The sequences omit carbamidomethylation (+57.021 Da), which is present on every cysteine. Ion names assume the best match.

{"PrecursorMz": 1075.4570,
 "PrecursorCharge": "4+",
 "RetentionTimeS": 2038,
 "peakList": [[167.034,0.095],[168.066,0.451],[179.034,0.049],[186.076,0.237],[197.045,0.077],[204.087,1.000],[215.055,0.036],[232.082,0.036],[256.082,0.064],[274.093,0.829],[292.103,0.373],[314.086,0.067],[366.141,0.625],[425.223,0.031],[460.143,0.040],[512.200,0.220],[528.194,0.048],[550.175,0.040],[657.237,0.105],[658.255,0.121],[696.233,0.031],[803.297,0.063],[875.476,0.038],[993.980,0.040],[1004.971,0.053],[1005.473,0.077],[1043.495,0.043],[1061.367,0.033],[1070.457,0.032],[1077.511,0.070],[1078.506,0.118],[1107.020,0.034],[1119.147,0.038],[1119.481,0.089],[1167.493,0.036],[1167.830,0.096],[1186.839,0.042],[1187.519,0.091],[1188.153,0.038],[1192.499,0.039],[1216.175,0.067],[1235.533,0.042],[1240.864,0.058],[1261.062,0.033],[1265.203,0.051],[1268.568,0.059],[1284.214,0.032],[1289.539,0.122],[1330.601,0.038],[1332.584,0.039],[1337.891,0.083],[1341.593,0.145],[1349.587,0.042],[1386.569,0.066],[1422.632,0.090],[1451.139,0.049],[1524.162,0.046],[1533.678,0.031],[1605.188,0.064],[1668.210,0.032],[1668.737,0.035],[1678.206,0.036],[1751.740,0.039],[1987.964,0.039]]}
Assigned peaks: no ion series assigned
Candidate peptides: no confident match

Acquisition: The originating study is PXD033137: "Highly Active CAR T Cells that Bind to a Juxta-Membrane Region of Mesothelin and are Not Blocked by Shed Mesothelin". Material from Homo sapiens was analysed. Protein cleavage by trypsin. Analysis was carried out on Orbitrap Fusion.